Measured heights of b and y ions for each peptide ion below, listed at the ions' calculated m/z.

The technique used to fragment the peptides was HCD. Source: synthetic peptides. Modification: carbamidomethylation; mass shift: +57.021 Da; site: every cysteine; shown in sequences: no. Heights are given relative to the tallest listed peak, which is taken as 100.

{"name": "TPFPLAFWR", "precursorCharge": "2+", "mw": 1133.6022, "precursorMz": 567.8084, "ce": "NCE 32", "ions": [
  {"MZ": 175.119, "int": 6, "assignment": "y(1)"},
  {"MZ": 199.108, "int": 22, "assignment": "b(2)"},
  {"MZ": 346.176, "int": 14, "assignment": "b(3)"},
  {"MZ": 361.198, "int": 1, "assignment": "y(2)"},
  {"MZ": 395.224, "int": 31, "assignment": "y(6)^2"},
  {"MZ": 443.229, "int": 1, "assignment": "b(4)"},
  {"MZ": 468.758, "int": 9, "assignment": "y(7)^2"},
  {"MZ": 508.267, "int": 5, "assignment": "y(3)"},
  {"MZ": 517.285, "int": 5, "assignment": "y(8)^2"},
  {"MZ": 579.304, "int": 16, "assignment": "y(4)"},
  {"MZ": 692.388, "int": 16, "assignment": "y(5)"},
  {"MZ": 789.441, "int": 100, "assignment": "y(6)"},
  {"MZ": 936.509, "int": 29, "assignment": "y(7)"},
  {"MZ": 1033.562, "int": 4, "assignment": "y(8)"}
]}

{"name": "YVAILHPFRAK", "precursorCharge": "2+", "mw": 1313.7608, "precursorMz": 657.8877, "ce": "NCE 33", "ions": [
  {"MZ": 147.113, "int": 30, "assignment": "y(1)"},
  {"MZ": 218.150, "int": 4, "assignment": "y(2)"},
  {"MZ": 263.139, "int": 39, "assignment": "b(2)"},
  {"MZ": 334.176, "int": 63, "assignment": "b(3)"},
  {"MZ": 374.251, "int": 3, "assignment": "y(3)"},
  {"MZ": 378.219, "int": 13, "assignment": "y(6)^2"},
  {"MZ": 434.761, "int": 6, "assignment": "y(7)^2"},
  {"MZ": 447.260, "int": 24, "assignment": "b(4)"},
  {"MZ": 491.303, "int": 7, "assignment": "y(8)^2"},
  {"MZ": 521.319, "int": 3, "assignment": "y(4)"},
  {"MZ": 526.822, "int": 38, "assignment": "y(9)^2"},
  {"MZ": 549.316, "int": 3, "assignment": "b(9)^2"},
  {"MZ": 560.344, "int": 5, "assignment": "b(5)"},
  {"MZ": 576.356, "int": 8, "assignment": "y(10)^2"},
  {"MZ": 618.372, "int": 100, "assignment": "y(5)"},
  {"MZ": 697.403, "int": 12, "assignment": "b(6)"},
  {"MZ": 755.431, "int": 74, "assignment": "y(6)"},
  {"MZ": 868.515, "int": 56, "assignment": "y(7)"},
  {"MZ": 981.599, "int": 10, "assignment": "y(8)"},
  {"MZ": 1052.636, "int": 37, "assignment": "y(9)"}
]}

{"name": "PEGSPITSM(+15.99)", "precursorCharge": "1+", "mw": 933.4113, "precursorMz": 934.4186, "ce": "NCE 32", "ions": [
  {"MZ": 166.053, "int": 20, "assignment": "y(1)"},
  {"MZ": 227.103, "int": 17, "assignment": "b(2)"},
  {"MZ": 253.085, "int": 13, "assignment": "y(2)"},
  {"MZ": 284.124, "int": 18, "assignment": "b(3)"},
  {"MZ": 354.133, "int": 41, "assignment": "y(3)"},
  {"MZ": 371.156, "int": 77, "assignment": "b(4)"},
  {"MZ": 467.217, "int": 5, "assignment": "y(4)"},
  {"MZ": 468.209, "int": 34, "assignment": "b(5)"},
  {"MZ": 564.270, "int": 100, "assignment": "y(5)"},
  {"MZ": 581.293, "int": 48, "assignment": "b(6)"},
  {"MZ": 651.302, "int": 5, "assignment": "y(6)"},
  {"MZ": 682.341, "int": 18, "assignment": "b(7)"},
  {"MZ": 769.373, "int": 10, "assignment": "b(8)"}
]}

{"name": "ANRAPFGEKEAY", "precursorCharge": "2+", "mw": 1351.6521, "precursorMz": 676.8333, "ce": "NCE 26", "ions": [
  {"MZ": 182.081, "int": 7, "assignment": "y(1)"},
  {"MZ": 253.118, "int": 3, "assignment": "y(2)"},
  {"MZ": 329.177, "int": 3, "assignment": "b(6)^2"},
  {"MZ": 342.188, "int": 6, "assignment": "b(3)"},
  {"MZ": 382.161, "int": 3, "assignment": "y(3)"},
  {"MZ": 413.226, "int": 13, "assignment": "b(4)"},
  {"MZ": 486.257, "int": 8, "assignment": "b(9)^2"},
  {"MZ": 510.256, "int": 10, "assignment": "y(4)"},
  {"MZ": 550.778, "int": 85, "assignment": "b(10)^2"},
  {"MZ": 584.293, "int": 1, "assignment": "y(10)^2"},
  {"MZ": 586.296, "int": 100, "assignment": "b(11)^2"},
  {"MZ": 639.298, "int": 2, "assignment": "y(5)"},
  {"MZ": 641.315, "int": 2, "assignment": "y(11)^2"},
  {"MZ": 657.347, "int": 14, "assignment": "b(6)"},
  {"MZ": 696.320, "int": 3, "assignment": "y(6)"},
  {"MZ": 714.368, "int": 7, "assignment": "b(7)"},
  {"MZ": 843.411, "int": 36, "assignment": "b(8)"},
  {"MZ": 940.441, "int": 6, "assignment": "y(8)"},
  {"MZ": 971.506, "int": 20, "assignment": "b(9)"},
  {"MZ": 1011.478, "int": 3, "assignment": "y(9)"},
  {"MZ": 1100.548, "int": 4, "assignment": "b(10)"}
]}

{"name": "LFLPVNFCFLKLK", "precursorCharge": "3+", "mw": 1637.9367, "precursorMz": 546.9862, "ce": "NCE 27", "ions": [
  {"MZ": 147.113, "int": 3, "assignment": "y(1)"},
  {"MZ": 260.197, "int": 4, "assignment": "y(2)"},
  {"MZ": 261.160, "int": 47, "assignment": "b(2)"},
  {"MZ": 374.244, "int": 4, "assignment": "b(3)"},
  {"MZ": 388.292, "int": 2, "assignment": "y(3)"},
  {"MZ": 501.376, "int": 1, "assignment": "y(4)"},
  {"MZ": 535.297, "int": 4, "assignment": "y(8)^2"},
  {"MZ": 584.831, "int": 4, "assignment": "y(9)^2"},
  {"MZ": 633.357, "int": 100, "assignment": "y(10)^2"},
  {"MZ": 648.444, "int": 3, "assignment": "y(5)"},
  {"MZ": 689.899, "int": 80, "assignment": "y(11)^2"},
  {"MZ": 763.434, "int": 10, "assignment": "y(12)^2"},
  {"MZ": 808.475, "int": 5, "assignment": "y(6)"},
  {"MZ": 955.543, "int": 4, "assignment": "y(7)"},
  {"MZ": 991.507, "int": 2, "assignment": "b(8)"},
  {"MZ": 1069.586, "int": 12, "assignment": "y(8)"},
  {"MZ": 1168.655, "int": 3, "assignment": "y(9)"},
  {"MZ": 1265.708, "int": 3, "assignment": "y(10)"}
]}

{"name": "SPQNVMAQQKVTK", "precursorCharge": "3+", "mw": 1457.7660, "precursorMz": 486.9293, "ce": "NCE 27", "ions": [
  {"MZ": 147.113, "int": 17, "assignment": "y(1)"},
  {"MZ": 185.092, "int": 35, "assignment": "b(2)"},
  {"MZ": 248.160, "int": 17, "assignment": "y(2)"},
  {"MZ": 313.151, "int": 4, "assignment": "b(3)"},
  {"MZ": 347.229, "int": 9, "assignment": "y(3)"},
  {"MZ": 366.224, "int": 4, "assignment": "y(6)^2"},
  {"MZ": 401.743, "int": 26, "assignment": "y(7)^2"},
  {"MZ": 427.194, "int": 13, "assignment": "b(4)"},
  {"MZ": 467.263, "int": 48, "assignment": "y(8)^2"},
  {"MZ": 475.324, "int": 13, "assignment": "y(4)"},
  {"MZ": 516.797, "int": 26, "assignment": "y(9)^2"},
  {"MZ": 526.262, "int": 39, "assignment": "b(5)"},
  {"MZ": 573.819, "int": 78, "assignment": "y(10)^2"},
  {"MZ": 603.382, "int": 30, "assignment": "y(5)"},
  {"MZ": 637.848, "int": 100, "assignment": "y(11)^2"},
  {"MZ": 657.302, "int": 17, "assignment": "b(6)"},
  {"MZ": 686.374, "int": 30, "assignment": "y(12)^2"},
  {"MZ": 728.340, "int": 4, "assignment": "b(7)"},
  {"MZ": 731.441, "int": 13, "assignment": "y(6)"},
  {"MZ": 802.478, "int": 35, "assignment": "y(7)"},
  {"MZ": 933.519, "int": 22, "assignment": "y(8)"}
]}